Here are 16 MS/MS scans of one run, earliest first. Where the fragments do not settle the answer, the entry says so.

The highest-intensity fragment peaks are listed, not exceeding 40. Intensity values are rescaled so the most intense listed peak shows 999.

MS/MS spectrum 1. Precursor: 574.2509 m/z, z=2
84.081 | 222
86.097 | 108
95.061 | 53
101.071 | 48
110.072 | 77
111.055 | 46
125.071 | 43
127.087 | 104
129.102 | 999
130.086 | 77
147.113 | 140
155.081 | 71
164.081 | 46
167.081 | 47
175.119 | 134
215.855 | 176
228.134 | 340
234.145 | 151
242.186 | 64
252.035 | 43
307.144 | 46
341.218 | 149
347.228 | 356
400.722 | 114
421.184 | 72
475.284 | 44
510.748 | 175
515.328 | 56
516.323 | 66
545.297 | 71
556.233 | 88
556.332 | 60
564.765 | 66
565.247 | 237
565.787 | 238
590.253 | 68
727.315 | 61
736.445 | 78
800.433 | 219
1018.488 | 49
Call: [Acetyl]-FREDHNC[Carbamidomethyl]K (prob. 35%)
Peak identities:
84.081 | 222 immonium K-NH3
86.097 | 108 ?
95.061 | 53 ?
101.071 | 48 ?
110.072 | 77 immonium H
111.055 | 46 ?
125.071 | 43 ?
127.087 | 104 ?
129.102 | 999 y1-H2O
130.086 | 77 y1-NH3
147.113 | 140 y1
155.081 | 71 ?
164.081 | 46 ?
167.081 | 47 ?
175.119 | 134 ?
215.855 | 176 ?
228.134 | 340 ?
234.145 | 151 ?
242.186 | 64 ?
252.035 | 43 ?
307.144 | 46 y2
341.218 | 149 ?
347.228 | 356 ?
400.722 | 114 ?
421.184 | 72 y3
475.284 | 44 ?
510.748 | 175 ?
515.328 | 56 ?
516.323 | 66 ?
545.297 | 71 ?
556.233 | 88 ?
556.332 | 60 ?
564.765 | 66 ?
565.247 | 237 p-H2O^2+
565.787 | 238 ?
590.253 | 68 b4
727.315 | 61 b5
736.445 | 78 ?
800.433 | 219 ?
1018.488 | 49 ?

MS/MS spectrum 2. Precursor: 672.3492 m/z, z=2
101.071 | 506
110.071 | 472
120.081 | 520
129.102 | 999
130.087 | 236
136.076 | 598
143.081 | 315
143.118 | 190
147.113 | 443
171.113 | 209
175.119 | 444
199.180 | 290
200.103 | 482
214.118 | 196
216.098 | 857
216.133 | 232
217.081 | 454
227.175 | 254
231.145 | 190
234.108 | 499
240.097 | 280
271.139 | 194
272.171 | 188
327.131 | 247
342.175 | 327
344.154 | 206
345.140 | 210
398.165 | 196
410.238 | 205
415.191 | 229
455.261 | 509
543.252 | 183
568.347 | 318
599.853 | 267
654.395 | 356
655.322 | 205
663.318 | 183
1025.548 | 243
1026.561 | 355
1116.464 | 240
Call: AAAQLLQSQAQQS (prob. 99%)
Peak identities:
101.071 | 506 immonium Q
110.071 | 472 ?
120.081 | 520 ?
129.102 | 999 ?
130.087 | 236 ?
136.076 | 598 ?
143.081 | 315 b2
143.118 | 190 ?
147.113 | 443 ?
171.113 | 209 ?
175.119 | 444 ?
199.180 | 290 ?
200.103 | 482 ?
214.118 | 196 b3
216.098 | 857 y2-H2O
216.133 | 232 ?
217.081 | 454 y2-NH3
227.175 | 254 ?
231.145 | 190 ?
234.108 | 499 y2
240.097 | 280 ?
271.139 | 194 internal AAQ
272.171 | 188 ?
327.131 | 247 ?
342.175 | 327 b4
344.154 | 206 y3-H2O
345.140 | 210 y3-NH3
398.165 | 196 ?
410.238 | 205 ?
415.191 | 229 y4-H2O
455.261 | 509 b5
543.252 | 183 y5-H2O
568.347 | 318 b6
599.853 | 267 ?
654.395 | 356 ?
655.322 | 205 ?
663.318 | 183 ?
1025.548 | 243 ?
1026.561 | 355 ?
1116.464 | 240 ?

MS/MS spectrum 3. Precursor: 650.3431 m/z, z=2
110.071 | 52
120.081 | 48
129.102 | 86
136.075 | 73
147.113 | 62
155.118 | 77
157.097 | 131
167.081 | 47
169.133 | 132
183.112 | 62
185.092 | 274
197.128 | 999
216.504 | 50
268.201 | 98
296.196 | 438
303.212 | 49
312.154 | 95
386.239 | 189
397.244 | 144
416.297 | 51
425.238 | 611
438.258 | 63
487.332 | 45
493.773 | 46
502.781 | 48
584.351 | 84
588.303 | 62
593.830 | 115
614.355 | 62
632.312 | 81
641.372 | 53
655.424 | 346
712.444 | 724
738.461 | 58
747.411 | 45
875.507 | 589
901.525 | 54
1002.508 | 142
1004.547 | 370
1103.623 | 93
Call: [Acetyl]-AAISDSVVEPAAK (prob. 35%)
Peak identities:
110.071 | 52 ?
120.081 | 48 ?
129.102 | 86 y1-H2O
136.075 | 73 ?
147.113 | 62 y1
155.118 | 77 ?
157.097 | 131 a2
167.081 | 47 b2-H2O
169.133 | 132 ?
183.112 | 62 ?
185.092 | 274 b2
197.128 | 999 ?
216.504 | 50 ?
268.201 | 98 ?
296.196 | 438 ?
303.212 | 49 ?
312.154 | 95 ?
386.239 | 189 y4
397.244 | 144 ?
416.297 | 51 ?
425.238 | 611 ?
438.258 | 63 ?
487.332 | 45 ?
493.773 | 46 ?
502.781 | 48 ?
584.351 | 84 ?
588.303 | 62 ?
593.830 | 115 ?
614.355 | 62 y6
632.312 | 81 ?
641.372 | 53 ?
655.424 | 346 ?
712.444 | 724 ?
738.461 | 58 ?
747.411 | 45 ?
875.507 | 589 ?
901.525 | 54 ?
1002.508 | 142 y10
1004.547 | 370 ?
1103.623 | 93 ?

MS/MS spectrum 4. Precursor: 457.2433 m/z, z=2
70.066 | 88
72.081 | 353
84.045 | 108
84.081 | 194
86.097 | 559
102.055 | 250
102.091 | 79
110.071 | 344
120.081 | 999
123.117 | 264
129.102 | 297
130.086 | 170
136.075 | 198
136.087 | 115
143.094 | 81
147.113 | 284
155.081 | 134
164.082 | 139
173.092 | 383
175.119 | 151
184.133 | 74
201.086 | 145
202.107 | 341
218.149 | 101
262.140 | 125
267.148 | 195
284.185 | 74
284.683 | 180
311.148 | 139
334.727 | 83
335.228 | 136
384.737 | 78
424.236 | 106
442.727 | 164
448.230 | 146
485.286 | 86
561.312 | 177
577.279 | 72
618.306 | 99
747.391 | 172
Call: [Delta:H(2)C(2)]-HFLVEDK (prob. 85%)
Peak identities:
70.066 | 88 ?
72.081 | 353 immonium V
84.045 | 108 immonium E-H2O
84.081 | 194 immonium K-NH3
86.097 | 559 immonium L/I
102.055 | 250 immonium E
102.091 | 79 ?
110.071 | 344 immonium H
120.081 | 999 immonium F
123.117 | 264 ?
129.102 | 297 y1-H2O
130.086 | 170 y1-NH3
136.075 | 198 ?
136.087 | 115 a1
143.094 | 81 ?
147.113 | 284 y1
155.081 | 134 ?
164.082 | 139 b1
173.092 | 383 ?
175.119 | 151 ?
184.133 | 74 ?
201.086 | 145 ?
202.107 | 341 ?
218.149 | 101 ?
262.140 | 125 y2
267.148 | 195 ?
284.185 | 74 ?
284.683 | 180 ?
311.148 | 139 b2
334.727 | 83 ?
335.228 | 136 ?
384.737 | 78 ?
424.236 | 106 b3
442.727 | 164 ?
448.230 | 146 ?
485.286 | 86 ?
561.312 | 177 ?
577.279 | 72 ?
618.306 | 99 ?
747.391 | 172 ?

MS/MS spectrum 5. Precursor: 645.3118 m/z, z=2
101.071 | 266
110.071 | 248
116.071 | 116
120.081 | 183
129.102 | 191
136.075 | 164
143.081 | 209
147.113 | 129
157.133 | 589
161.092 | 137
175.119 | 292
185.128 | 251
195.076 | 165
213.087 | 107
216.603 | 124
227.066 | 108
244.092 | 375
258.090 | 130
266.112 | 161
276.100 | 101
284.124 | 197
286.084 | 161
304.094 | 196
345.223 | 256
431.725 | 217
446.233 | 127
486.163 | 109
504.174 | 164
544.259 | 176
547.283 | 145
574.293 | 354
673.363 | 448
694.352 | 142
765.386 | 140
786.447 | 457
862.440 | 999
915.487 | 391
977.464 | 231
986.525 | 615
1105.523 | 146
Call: [Acetyl]-TC[Carbamidomethyl]AELVQEAAR (prob. 85%)
Peak identities:
101.071 | 266 immonium Q
110.071 | 248 ?
116.071 | 116 a1
120.081 | 183 ?
129.102 | 191 ?
136.075 | 164 ?
143.081 | 209 ?
147.113 | 129 ?
157.133 | 589 ?
161.092 | 137 ?
175.119 | 292 y1
185.128 | 251 ?
195.076 | 165 ?
213.087 | 107 ?
216.603 | 124 ?
227.066 | 108 ?
244.092 | 375 ?
258.090 | 130 ?
266.112 | 161 ?
276.100 | 101 a2
284.124 | 197 ?
286.084 | 161 b2-H2O
304.094 | 196 b2
345.223 | 256 ?
431.725 | 217 ?
446.233 | 127 y4
486.163 | 109 b4-H2O
504.174 | 164 b4
544.259 | 176 ?
547.283 | 145 ?
574.293 | 354 y5
673.363 | 448 y6
694.352 | 142 ?
765.386 | 140 ?
786.447 | 457 y7
862.440 | 999 ?
915.487 | 391 y8
977.464 | 231 ?
986.525 | 615 y9
1105.523 | 146 ?

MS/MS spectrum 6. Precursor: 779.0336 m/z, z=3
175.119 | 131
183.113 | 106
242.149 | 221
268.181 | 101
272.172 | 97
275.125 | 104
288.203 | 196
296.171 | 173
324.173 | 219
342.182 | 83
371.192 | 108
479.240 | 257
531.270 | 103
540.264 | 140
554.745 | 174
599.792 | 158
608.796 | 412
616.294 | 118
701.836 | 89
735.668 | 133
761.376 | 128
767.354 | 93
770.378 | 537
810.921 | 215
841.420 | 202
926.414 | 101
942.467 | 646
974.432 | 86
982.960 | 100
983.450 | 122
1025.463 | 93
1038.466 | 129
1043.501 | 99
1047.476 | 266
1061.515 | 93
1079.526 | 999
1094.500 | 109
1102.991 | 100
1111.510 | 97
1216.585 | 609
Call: IQEITEQLDITTSEYEKEK + a calcium ion in place of two protons (+37.947 Da) (site open) (prob. 40%)
Peak identities:
175.119 | 131 ?
183.113 | 106 ?
242.149 | 221 b2
268.181 | 101 ?
272.172 | 97 ?
275.125 | 104 ?
288.203 | 196 ?
296.171 | 173 ?
324.173 | 219 ?
342.182 | 83 ?
371.192 | 108 b3
479.240 | 257 ?
531.270 | 103 ?
540.264 | 140 ?
554.745 | 174 ?
599.792 | 158 ?
608.796 | 412 ?
616.294 | 118 ?
701.836 | 89 ?
735.668 | 133 ?
761.376 | 128 ?
767.354 | 93 ?
770.378 | 537 ?
810.921 | 215 ?
841.420 | 202 ?
926.414 | 101 y15^2+
942.467 | 646 ?
974.432 | 86 y16-NH3^2+
982.960 | 100 y16^2+
983.450 | 122 ?
1025.463 | 93 ?
1038.466 | 129 y17-H2O^2+
1043.501 | 99 ?
1047.476 | 266 y17^2+
1061.515 | 93 ?
1079.526 | 999 ?
1094.500 | 109 ?
1102.991 | 100 y18-NH3^2+
1111.510 | 97 y18^2+
1216.585 | 609 ?

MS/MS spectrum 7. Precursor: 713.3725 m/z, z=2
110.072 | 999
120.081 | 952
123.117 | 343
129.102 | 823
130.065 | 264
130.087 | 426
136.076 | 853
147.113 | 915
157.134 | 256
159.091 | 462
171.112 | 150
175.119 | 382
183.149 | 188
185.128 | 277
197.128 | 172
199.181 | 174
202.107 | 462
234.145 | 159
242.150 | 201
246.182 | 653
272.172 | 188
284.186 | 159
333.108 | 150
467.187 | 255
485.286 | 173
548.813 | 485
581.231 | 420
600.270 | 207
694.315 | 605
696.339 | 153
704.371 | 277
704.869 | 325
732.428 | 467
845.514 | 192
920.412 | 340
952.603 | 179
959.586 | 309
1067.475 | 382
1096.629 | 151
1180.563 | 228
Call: [Acetyl]-DTAHNLPEFIVK (prob. 40%)
Peak identities:
110.072 | 999 immonium H
120.081 | 952 immonium F
123.117 | 343 ?
129.102 | 823 y1-H2O
130.065 | 264 ?
130.087 | 426 y1-NH3
136.076 | 853 ?
147.113 | 915 y1
157.134 | 256 ?
159.091 | 462 ?
171.112 | 150 ?
175.119 | 382 ?
183.149 | 188 ?
185.128 | 277 ?
197.128 | 172 ?
199.181 | 174 ?
202.107 | 462 ?
234.145 | 159 ?
242.150 | 201 ?
246.182 | 653 y2
272.172 | 188 ?
284.186 | 159 ?
333.108 | 150 ?
467.187 | 255 b4
485.286 | 173 ?
548.813 | 485 y9^2+
581.231 | 420 b5
600.270 | 207 ?
694.315 | 605 b6
696.339 | 153 ?
704.371 | 277 p-H2O^2+
704.869 | 325 p-H2O^2+ isotope
732.428 | 467 y6
845.514 | 192 y7
920.412 | 340 b8
952.603 | 179 ?
959.586 | 309 ?
1067.475 | 382 b9
1096.629 | 151 ?
1180.563 | 228 b10

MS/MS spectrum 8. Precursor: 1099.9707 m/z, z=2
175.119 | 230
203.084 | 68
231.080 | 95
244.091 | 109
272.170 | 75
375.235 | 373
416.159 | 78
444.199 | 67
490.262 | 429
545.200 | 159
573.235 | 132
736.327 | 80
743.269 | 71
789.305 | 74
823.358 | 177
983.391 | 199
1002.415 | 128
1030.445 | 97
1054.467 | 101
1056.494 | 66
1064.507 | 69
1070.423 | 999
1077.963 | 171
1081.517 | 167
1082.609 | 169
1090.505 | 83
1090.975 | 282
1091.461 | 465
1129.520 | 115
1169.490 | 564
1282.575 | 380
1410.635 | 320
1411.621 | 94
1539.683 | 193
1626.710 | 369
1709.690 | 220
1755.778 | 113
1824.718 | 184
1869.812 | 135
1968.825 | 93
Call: M[Oxidation]T[Dehydrated]VNESEQLVSC[Carbamidomethyl]SMDDTVR (prob. 90%)
Peak identities:
175.119 | 230 y1
203.084 | 68 a2
231.080 | 95 b2
244.091 | 109 internal NE
272.170 | 75 ?
375.235 | 373 y3
416.159 | 78 ?
444.199 | 67 ?
490.262 | 429 y4
545.200 | 159 ?
573.235 | 132 b5
736.327 | 80 y6
743.269 | 71 ?
789.305 | 74 b7
823.358 | 177 y7
983.391 | 199 y8
1002.415 | 128 ?
1030.445 | 97 b9
1054.467 | 101 ?
1056.494 | 66 ?
1064.507 | 69 ?
1070.423 | 999 y9
1077.963 | 171 ?
1081.517 | 167 ?
1082.609 | 169 ?
1090.505 | 83 ?
1090.975 | 282 p-H2O^2+
1091.461 | 465 p-NH3^2+
1129.520 | 115 b10
1169.490 | 564 y10
1282.575 | 380 y11
1410.635 | 320 y12
1411.621 | 94 ?
1539.683 | 193 y13
1626.710 | 369 y14
1709.690 | 220 b15
1755.778 | 113 ?
1824.718 | 184 b16
1869.812 | 135 y16
1968.825 | 93 ?

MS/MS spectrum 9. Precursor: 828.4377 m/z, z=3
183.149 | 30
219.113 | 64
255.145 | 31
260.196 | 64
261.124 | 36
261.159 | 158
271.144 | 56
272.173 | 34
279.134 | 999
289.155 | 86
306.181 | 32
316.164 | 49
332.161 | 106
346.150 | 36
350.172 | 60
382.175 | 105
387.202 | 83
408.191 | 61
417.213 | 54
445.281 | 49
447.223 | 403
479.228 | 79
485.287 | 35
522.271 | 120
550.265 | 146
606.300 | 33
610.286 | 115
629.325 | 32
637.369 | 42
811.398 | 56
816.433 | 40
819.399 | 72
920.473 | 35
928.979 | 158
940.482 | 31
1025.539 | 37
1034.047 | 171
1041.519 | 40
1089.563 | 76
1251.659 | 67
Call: [Acetyl]-VFQPLPHENKPLTLSSYQTNK (prob. 40%)
Peak identities:
183.149 | 30 ?
219.113 | 64 ?
255.145 | 31 ?
260.196 | 64 ?
261.124 | 36 ?
261.159 | 158 y2
271.144 | 56 b2-H2O
272.173 | 34 ?
279.134 | 999 ?
289.155 | 86 b2
306.181 | 32 ?
316.164 | 49 ?
332.161 | 106 ?
346.150 | 36 ?
350.172 | 60 ?
382.175 | 105 ?
387.202 | 83 ?
408.191 | 61 ?
417.213 | 54 b3
445.281 | 49 ?
447.223 | 403 ?
479.228 | 79 ?
485.287 | 35 ?
522.271 | 120 ?
550.265 | 146 ?
606.300 | 33 internal PHENK
610.286 | 115 ?
629.325 | 32 ?
637.369 | 42 ?
811.398 | 56 ?
816.433 | 40 ?
819.399 | 72 ?
920.473 | 35 y16-NH3^2+
928.979 | 158 y16^2+
940.482 | 31 y8
1025.539 | 37 y18-NH3^2+
1034.047 | 171 y18^2+
1041.519 | 40 y9
1089.563 | 76 y19-NH3^2+
1251.659 | 67 y11

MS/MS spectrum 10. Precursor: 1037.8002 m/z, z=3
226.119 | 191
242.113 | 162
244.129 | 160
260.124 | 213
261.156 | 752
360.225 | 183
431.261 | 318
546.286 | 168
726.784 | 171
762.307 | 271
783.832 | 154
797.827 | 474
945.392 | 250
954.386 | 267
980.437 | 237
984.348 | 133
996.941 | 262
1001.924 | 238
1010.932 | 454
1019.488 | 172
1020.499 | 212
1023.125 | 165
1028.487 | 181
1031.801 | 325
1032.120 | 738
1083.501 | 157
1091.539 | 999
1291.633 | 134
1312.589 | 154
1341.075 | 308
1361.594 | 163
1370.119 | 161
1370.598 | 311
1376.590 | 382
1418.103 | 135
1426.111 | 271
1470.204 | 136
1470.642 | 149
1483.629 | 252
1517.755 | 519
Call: TASIDSNQEPYAHAAPESIPATFEDAVNK with a calcium ion in place of two protons (+37.947 Da) (unlocalised) (prob. 90%)
Peak identities:
226.119 | 191 ?
242.113 | 162 b3-H2O
244.129 | 160 y2-NH3
260.124 | 213 b3
261.156 | 752 y2
360.225 | 183 y3
431.261 | 318 y4
546.286 | 168 y5
726.784 | 171 b13^2+
762.307 | 271 b14^2+
783.832 | 154 ?
797.827 | 474 b15^2+
945.392 | 250 b18-H2O^2+
954.386 | 267 b18^2+
980.437 | 237 y27^3+
984.348 | 133 b9
996.941 | 262 ?
1001.924 | 238 b19-H2O^2+
1010.932 | 454 b19^2+
1019.488 | 172 ?
1020.499 | 212 ?
1023.125 | 165 ?
1028.487 | 181 ?
1031.801 | 325 p-H2O^3+
1032.120 | 738 p-NH3^3+
1083.501 | 157 ?
1091.539 | 999 y10
1291.633 | 134 y12
1312.589 | 154 y24^2+
1341.075 | 308 b25^2+
1361.594 | 163 y25-NH3^2+
1370.119 | 161 y25^2+
1370.598 | 311 ?
1376.590 | 382 b26^2+
1418.103 | 135 y26-NH3^2+
1426.111 | 271 b27^2+
1470.204 | 136 ?
1470.642 | 149 ?
1483.629 | 252 ?
1517.755 | 519 y14

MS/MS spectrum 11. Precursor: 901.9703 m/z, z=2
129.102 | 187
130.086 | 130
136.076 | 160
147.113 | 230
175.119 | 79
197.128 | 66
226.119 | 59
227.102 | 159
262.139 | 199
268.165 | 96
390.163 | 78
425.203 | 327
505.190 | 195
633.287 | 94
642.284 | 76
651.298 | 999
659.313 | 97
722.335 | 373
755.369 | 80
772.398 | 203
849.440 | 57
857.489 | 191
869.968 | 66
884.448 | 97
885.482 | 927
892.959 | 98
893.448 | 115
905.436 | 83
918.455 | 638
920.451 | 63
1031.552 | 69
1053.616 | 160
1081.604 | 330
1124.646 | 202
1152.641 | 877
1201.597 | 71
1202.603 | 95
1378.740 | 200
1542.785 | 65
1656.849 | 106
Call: [Delta:H(2)C(2)]-FAREEIIPVAPEYDK (prob. 80%)
Peak identities:
129.102 | 187 y1-H2O
130.086 | 130 y1-NH3
136.076 | 160 immonium Y
147.113 | 230 y1
175.119 | 79 ?
197.128 | 66 internal PV
226.119 | 59 ?
227.102 | 159 internal PE
262.139 | 199 y2
268.165 | 96 internal PVA
390.163 | 78 internal PEY
425.203 | 327 y3
505.190 | 195 internal PEYD
633.287 | 94 y5-H2O
642.284 | 76 b5-NH3
651.298 | 999 y5
659.313 | 97 b5
722.335 | 373 y6
755.369 | 80 b6-NH3
772.398 | 203 b6
849.440 | 57 ?
857.489 | 191 a7
869.968 | 66 ?
884.448 | 97 ?
885.482 | 927 b7
892.959 | 98 p-H2O^2+
893.448 | 115 p-NH3^2+
905.436 | 83 ?
918.455 | 638 y8
920.451 | 63 ?
1031.552 | 69 ?
1053.616 | 160 ?
1081.604 | 330 b9
1124.646 | 202 a10
1152.641 | 877 b10
1201.597 | 71 ?
1202.603 | 95 ?
1378.740 | 200 b12
1542.785 | 65 ?
1656.849 | 106 ?

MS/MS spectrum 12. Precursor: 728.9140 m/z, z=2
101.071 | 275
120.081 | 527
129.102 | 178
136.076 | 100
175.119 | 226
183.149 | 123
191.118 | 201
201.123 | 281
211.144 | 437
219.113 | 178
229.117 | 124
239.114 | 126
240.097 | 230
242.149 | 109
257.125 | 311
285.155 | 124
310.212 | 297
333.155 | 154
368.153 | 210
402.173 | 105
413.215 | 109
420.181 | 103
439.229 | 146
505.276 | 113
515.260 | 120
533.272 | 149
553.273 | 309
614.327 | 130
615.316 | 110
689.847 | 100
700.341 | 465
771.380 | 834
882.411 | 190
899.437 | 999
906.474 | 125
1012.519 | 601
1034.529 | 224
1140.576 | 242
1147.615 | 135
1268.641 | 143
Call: [Delta:H(2)C(2)]-IAVIGAGASGLTC[Carbamidomethyl]IK (prob. 35%)
Peak identities:
101.071 | 275 ?
120.081 | 527 ?
129.102 | 178 y1-H2O
136.076 | 100 ?
175.119 | 226 ?
183.149 | 123 a2
191.118 | 201 ?
201.123 | 281 ?
211.144 | 437 b2
219.113 | 178 ?
229.117 | 124 ?
239.114 | 126 ?
240.097 | 230 ?
242.149 | 109 ?
257.125 | 311 ?
285.155 | 124 ?
310.212 | 297 b3
333.155 | 154 ?
368.153 | 210 ?
402.173 | 105 ?
413.215 | 109 ?
420.181 | 103 ?
439.229 | 146 ?
505.276 | 113 ?
515.260 | 120 ?
533.272 | 149 ?
553.273 | 309 ?
614.327 | 130 ?
615.316 | 110 ?
689.847 | 100 ?
700.341 | 465 ?
771.380 | 834 ?
882.411 | 190 ?
899.437 | 999 ?
906.474 | 125 y9
1012.519 | 601 ?
1034.529 | 224 y11
1140.576 | 242 ?
1147.615 | 135 y12
1268.641 | 143 ?

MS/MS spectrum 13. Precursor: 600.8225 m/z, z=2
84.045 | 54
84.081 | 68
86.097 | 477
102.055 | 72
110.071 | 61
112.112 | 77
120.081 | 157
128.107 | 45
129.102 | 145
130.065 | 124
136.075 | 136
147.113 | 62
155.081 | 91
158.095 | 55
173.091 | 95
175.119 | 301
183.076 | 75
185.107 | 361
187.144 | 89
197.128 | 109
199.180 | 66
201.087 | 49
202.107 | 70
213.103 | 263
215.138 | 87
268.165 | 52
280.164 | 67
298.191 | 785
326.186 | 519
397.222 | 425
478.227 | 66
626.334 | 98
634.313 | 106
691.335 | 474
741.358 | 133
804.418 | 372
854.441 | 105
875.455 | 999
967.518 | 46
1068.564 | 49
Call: [Delta:H(2)C(2)]-IWALGGVTSDR (prob. 85%)
Peak identities:
84.045 | 54 ?
84.081 | 68 ?
86.097 | 477 immonium L/I
102.055 | 72 ?
110.071 | 61 ?
112.112 | 77 a1
120.081 | 157 ?
128.107 | 45 ?
129.102 | 145 ?
130.065 | 124 ?
136.075 | 136 ?
147.113 | 62 ?
155.081 | 91 ?
158.095 | 55 ?
173.091 | 95 ?
175.119 | 301 y1
183.076 | 75 ?
185.107 | 361 ?
187.144 | 89 ?
197.128 | 109 ?
199.180 | 66 ?
201.087 | 49 ?
202.107 | 70 ?
213.103 | 263 ?
215.138 | 87 ?
268.165 | 52 ?
280.164 | 67 ?
298.191 | 785 a2
326.186 | 519 b2
397.222 | 425 b3
478.227 | 66 y4
626.334 | 98 ?
634.313 | 106 y6
691.335 | 474 y7
741.358 | 133 ?
804.418 | 372 y8
854.441 | 105 ?
875.455 | 999 y9
967.518 | 46 ?
1068.564 | 49 ?

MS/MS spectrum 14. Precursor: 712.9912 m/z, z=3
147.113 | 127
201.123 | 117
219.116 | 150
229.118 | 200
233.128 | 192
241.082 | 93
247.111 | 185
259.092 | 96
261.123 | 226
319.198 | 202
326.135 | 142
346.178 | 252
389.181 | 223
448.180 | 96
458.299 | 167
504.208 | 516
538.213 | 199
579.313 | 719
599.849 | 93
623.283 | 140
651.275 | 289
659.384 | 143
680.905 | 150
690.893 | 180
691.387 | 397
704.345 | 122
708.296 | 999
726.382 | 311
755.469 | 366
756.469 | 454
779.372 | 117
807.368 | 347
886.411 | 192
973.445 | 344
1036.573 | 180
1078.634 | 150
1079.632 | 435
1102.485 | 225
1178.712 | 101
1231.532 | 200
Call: [Delta:H(2)C(2)]-YAQDFGVVEESC[Carbamidomethyl]FPYTAK (prob. 90%)
Peak identities:
147.113 | 127 y1
201.123 | 117 y2-NH3
219.116 | 150 ?
229.118 | 200 internal VE
233.128 | 192 a2
241.082 | 93 internal EE-H2O
247.111 | 185 ?
259.092 | 96 internal EE
261.123 | 226 b2
319.198 | 202 y3
326.135 | 142 ?
346.178 | 252 ?
389.181 | 223 b3
448.180 | 96 internal QDFG
458.299 | 167 ?
504.208 | 516 b4
538.213 | 199 ?
579.313 | 719 y5
599.849 | 93 ?
623.283 | 140 a5
651.275 | 289 b5
659.384 | 143 ?
680.905 | 150 ?
690.893 | 180 ?
691.387 | 397 ?
704.345 | 122 ?
708.296 | 999 b6
726.382 | 311 y6
755.469 | 366 ?
756.469 | 454 ?
779.372 | 117 a7
807.368 | 347 b7
886.411 | 192 y7
973.445 | 344 y8
1036.573 | 180 ?
1078.634 | 150 ?
1079.632 | 435 ?
1102.485 | 225 y9
1178.712 | 101 ?
1231.532 | 200 y10

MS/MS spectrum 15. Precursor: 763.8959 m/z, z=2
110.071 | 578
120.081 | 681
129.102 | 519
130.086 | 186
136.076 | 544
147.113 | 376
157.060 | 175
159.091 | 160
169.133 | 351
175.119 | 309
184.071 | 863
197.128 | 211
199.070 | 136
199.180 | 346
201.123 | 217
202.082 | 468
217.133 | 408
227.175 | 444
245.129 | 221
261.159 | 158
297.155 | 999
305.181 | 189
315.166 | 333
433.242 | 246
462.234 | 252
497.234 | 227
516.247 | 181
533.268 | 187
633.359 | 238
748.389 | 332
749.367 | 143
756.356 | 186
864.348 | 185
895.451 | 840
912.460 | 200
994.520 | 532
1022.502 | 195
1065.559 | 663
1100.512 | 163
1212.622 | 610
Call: [Carbamidomethyl]-GSIFAVFDSIQSAK (prob. 70%)
Peak identities:
110.071 | 578 ?
120.081 | 681 immonium F
129.102 | 519 y1-H2O
130.086 | 186 y1-NH3
136.076 | 544 ?
147.113 | 376 y1
157.060 | 175 ?
159.091 | 160 ?
169.133 | 351 ?
175.119 | 309 ?
184.071 | 863 b2-H2O
197.128 | 211 ?
199.070 | 136 ?
199.180 | 346 ?
201.123 | 217 y2-NH3
202.082 | 468 b2
217.133 | 408 ?
227.175 | 444 ?
245.129 | 221 ?
261.159 | 158 internal IF
297.155 | 999 b3-H2O
305.181 | 189 y3
315.166 | 333 b3
433.242 | 246 y4
462.234 | 252 b4
497.234 | 227 ?
516.247 | 181 ?
533.268 | 187 b5
633.359 | 238 y6
748.389 | 332 y7
749.367 | 143 ?
756.356 | 186 ?
864.348 | 185 ?
895.451 | 840 y8
912.460 | 200 ?
994.520 | 532 y9
1022.502 | 195 ?
1065.559 | 663 y10
1100.512 | 163 ?
1212.622 | 610 y11

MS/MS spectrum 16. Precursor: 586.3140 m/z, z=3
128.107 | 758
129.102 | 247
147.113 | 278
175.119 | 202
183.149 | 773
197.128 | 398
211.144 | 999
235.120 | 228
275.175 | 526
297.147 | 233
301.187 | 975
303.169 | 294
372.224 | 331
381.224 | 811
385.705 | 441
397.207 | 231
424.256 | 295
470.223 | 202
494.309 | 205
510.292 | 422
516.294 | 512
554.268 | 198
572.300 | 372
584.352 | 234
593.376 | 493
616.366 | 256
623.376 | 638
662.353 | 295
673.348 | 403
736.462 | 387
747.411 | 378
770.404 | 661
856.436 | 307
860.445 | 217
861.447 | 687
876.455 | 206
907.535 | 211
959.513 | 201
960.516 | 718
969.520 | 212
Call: [Acetyl]-LFIFHSSLPTAEAPGK (prob. 35%)
Peak identities:
128.107 | 758 a1
129.102 | 247 y1-H2O
147.113 | 278 y1
175.119 | 202 ?
183.149 | 773 ?
197.128 | 398 ?
211.144 | 999 ?
235.120 | 228 ?
275.175 | 526 a2
297.147 | 233 ?
301.187 | 975 y3
303.169 | 294 b2
372.224 | 331 y4
381.224 | 811 ?
385.705 | 441 y8^2+
397.207 | 231 ?
424.256 | 295 ?
470.223 | 202 internal PTAEA
494.309 | 205 ?
510.292 | 422 ?
516.294 | 512 ?
554.268 | 198 ?
572.300 | 372 y6
584.352 | 234 ?
593.376 | 493 ?
616.366 | 256 ?
623.376 | 638 ?
662.353 | 295 ?
673.348 | 403 y7
736.462 | 387 ?
747.411 | 378 ?
770.404 | 661 y8
856.436 | 307 b7-H2O
860.445 | 217 ?
861.447 | 687 ?
876.455 | 206 ?
907.535 | 211 ?
959.513 | 201 ?
960.516 | 718 ?
969.520 | 212 b8-H2O

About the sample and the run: The analysed material came from Mus musculus. The sample: strain: C57BL/6; material: jejunum enterocytes. The digesting enzyme was trypsin. Fragmentation method: HCD.